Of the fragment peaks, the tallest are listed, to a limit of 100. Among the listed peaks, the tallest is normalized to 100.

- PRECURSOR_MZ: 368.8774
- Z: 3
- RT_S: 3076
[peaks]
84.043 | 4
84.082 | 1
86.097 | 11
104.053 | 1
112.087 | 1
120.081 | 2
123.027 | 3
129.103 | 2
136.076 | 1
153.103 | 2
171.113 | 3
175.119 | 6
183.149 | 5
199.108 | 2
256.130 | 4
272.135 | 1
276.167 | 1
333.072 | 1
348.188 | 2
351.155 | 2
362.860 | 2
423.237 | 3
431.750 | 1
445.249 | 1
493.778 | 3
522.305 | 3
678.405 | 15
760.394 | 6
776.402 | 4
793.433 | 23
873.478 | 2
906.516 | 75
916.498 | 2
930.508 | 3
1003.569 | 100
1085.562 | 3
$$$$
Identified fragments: 175.119 y1; 276.167 y2; 423.237 y3; 522.305 y4; 678.405 y5; 793.433 y6; 906.516 y7; 1003.569 y8; 199.108 b2; 930.508 b8; 776.402 y6-NH3; 445.249 y7-NH3++; 493.778 y8-NH3++; 171.113 a2; 272.135 int. DR; 86.097 L/I immonium; 112.087 R-NH3 immonium; 120.081 F immonium
Best match: TPIDRVFTR
Assignment confidence: 99%
Chemical formula: C49H81N15O14
Monoisotopic mass: 1103.6087 Da
Precursor mass error: +1.5 ppm
Cleavages seen: 8 of 8
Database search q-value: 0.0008
Protein: DNA mismatch repair protein Msh6 (MSH6, P52701)
Organism: Homo sapiens
Order not fixed by the main ion series: none

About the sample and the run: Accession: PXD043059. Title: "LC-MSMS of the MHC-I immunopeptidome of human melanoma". The sample was sourced from Homo sapiens. The spectra come from peptides that were not subjected to protease digestion. Instrument for these spectra: orbitrap.